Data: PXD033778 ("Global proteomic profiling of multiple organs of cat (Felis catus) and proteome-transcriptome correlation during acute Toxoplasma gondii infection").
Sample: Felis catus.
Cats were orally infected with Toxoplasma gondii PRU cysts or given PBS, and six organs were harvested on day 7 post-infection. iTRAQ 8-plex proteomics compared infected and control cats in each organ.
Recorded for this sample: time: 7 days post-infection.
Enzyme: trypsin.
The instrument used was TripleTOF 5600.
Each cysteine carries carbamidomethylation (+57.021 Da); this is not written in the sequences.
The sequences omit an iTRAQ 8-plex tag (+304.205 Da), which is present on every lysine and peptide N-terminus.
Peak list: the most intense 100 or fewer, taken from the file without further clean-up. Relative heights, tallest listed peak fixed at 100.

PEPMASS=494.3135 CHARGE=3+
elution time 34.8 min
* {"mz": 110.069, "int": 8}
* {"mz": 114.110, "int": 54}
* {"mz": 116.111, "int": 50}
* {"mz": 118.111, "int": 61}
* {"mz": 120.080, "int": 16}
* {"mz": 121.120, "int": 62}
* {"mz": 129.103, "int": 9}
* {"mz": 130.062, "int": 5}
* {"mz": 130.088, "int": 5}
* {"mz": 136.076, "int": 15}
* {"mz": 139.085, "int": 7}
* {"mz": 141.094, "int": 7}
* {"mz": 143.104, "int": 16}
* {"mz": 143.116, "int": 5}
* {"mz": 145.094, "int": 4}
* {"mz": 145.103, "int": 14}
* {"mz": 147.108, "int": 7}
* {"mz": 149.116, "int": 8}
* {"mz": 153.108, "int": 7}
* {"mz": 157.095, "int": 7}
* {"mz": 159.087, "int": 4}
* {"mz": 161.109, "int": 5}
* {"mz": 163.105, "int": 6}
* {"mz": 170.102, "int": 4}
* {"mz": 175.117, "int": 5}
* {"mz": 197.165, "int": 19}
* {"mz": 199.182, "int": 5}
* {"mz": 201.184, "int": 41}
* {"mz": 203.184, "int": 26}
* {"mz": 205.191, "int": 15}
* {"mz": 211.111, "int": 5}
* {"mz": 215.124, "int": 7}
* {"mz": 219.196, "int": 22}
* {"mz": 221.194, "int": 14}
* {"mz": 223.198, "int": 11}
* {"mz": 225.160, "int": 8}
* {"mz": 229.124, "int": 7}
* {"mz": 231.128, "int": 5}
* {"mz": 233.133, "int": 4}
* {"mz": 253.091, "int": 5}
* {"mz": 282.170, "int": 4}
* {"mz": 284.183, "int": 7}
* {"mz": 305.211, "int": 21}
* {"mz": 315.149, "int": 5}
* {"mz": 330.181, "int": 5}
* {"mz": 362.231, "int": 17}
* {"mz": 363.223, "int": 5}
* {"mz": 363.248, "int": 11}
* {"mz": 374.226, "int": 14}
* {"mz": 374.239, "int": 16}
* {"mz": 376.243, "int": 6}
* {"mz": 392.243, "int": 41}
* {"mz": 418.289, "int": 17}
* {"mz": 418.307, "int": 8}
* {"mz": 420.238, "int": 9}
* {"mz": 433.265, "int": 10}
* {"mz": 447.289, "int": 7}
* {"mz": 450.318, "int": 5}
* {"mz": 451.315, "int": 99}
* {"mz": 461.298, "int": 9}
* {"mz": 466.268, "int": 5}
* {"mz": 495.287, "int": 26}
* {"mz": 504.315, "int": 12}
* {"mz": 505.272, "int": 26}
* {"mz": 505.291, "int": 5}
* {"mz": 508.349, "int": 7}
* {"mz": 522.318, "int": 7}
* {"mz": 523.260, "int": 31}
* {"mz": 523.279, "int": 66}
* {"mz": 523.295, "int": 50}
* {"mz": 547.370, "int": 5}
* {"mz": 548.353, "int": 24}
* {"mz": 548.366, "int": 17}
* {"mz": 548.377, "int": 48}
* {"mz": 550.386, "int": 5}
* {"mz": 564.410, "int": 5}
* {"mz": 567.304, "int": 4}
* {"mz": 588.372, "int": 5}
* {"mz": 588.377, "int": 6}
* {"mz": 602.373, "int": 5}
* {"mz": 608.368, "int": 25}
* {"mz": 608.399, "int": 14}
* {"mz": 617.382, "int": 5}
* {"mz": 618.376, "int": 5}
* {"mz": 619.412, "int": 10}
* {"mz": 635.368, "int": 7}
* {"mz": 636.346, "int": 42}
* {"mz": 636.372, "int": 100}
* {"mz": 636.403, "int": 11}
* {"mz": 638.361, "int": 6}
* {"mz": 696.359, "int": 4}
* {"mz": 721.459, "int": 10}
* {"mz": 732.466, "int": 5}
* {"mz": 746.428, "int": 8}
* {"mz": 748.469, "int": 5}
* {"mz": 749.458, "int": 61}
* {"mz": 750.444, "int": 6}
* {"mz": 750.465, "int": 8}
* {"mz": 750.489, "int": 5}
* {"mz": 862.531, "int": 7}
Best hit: SMLLLAPK
Chance of being right: 0.99
Modifications: only the fixed ones; Formula: C54[13C]14H121N15[15N]2O16S; Mass error: -8.2 ppm; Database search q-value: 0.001; Taxon: Felis catus; Measured neutral mass: 1479.919 Da
Annotation:
114.110 → reporter
116.111 → reporter
118.111 → reporter
121.120 → reporter
305.211 → whole tag
392.243 → b1
451.315 → y1
505.272 → b2-18
523.279 → b2
548.366 → y2
602.373 → y3-17
608.368 → a3
619.412 → y3
636.372 → b3
721.459 → a4
749.458 → b4
750.465 → b4+i
862.531 → b5